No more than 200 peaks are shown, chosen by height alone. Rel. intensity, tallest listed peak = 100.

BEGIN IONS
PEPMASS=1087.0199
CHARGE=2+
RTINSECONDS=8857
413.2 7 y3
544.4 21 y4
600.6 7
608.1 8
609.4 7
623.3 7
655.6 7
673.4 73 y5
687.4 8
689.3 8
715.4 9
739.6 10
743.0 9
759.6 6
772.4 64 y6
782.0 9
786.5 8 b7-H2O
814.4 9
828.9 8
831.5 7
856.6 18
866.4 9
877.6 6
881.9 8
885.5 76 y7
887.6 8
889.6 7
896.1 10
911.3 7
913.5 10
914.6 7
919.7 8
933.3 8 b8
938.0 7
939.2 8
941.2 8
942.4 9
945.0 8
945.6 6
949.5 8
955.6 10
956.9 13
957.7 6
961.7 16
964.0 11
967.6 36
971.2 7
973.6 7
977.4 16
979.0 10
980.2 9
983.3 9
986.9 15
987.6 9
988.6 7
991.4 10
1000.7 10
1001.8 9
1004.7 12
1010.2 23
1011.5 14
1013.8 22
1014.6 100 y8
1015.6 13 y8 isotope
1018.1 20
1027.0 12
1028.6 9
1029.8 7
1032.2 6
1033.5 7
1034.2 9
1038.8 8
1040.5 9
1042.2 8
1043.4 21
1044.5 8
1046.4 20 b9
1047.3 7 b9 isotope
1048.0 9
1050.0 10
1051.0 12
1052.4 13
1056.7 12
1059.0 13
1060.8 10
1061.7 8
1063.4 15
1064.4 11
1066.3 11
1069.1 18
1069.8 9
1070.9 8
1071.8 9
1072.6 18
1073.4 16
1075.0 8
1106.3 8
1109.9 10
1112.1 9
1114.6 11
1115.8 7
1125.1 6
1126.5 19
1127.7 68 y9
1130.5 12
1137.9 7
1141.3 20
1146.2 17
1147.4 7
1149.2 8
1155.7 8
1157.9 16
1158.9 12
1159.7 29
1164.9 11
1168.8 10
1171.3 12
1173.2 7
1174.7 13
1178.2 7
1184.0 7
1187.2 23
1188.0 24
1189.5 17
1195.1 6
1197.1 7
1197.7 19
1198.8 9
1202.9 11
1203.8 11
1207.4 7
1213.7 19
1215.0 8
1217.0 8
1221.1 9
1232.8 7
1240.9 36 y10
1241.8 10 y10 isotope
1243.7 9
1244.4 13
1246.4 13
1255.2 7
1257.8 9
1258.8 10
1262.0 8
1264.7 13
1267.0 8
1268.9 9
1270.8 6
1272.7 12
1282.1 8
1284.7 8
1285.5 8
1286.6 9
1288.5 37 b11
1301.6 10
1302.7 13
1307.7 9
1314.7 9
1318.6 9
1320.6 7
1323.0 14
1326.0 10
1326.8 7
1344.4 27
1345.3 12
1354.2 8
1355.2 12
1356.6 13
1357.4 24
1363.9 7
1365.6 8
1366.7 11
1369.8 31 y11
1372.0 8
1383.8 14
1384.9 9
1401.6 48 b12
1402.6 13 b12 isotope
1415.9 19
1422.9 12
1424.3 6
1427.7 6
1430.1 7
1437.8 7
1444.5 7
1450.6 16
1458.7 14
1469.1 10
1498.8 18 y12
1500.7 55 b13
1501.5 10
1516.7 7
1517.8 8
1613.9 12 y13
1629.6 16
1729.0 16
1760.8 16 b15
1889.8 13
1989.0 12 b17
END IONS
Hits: {"VDMVDDEELLELVEMEVR(+10.01)": "confident, 99%"}
Monoisotopic mass: 2172.0206 Da
Precursor mass error: +2.2 ppm
Explained intensity: 28%
Backbone bonds with an ion: 12 of 17
Protein match: Elongation factor Tu (tuf, A6QEK0)
Organism: Staphylococcus aureus

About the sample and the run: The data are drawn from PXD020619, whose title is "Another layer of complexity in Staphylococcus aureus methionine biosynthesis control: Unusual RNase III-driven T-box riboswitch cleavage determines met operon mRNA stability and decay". Derived from Staphylococcus aureus subsp. aureus str. Newman. Enzyme: trypsin. Fragmentation used: CID. The fragment scans are low resolution (about ±0.5 m/z).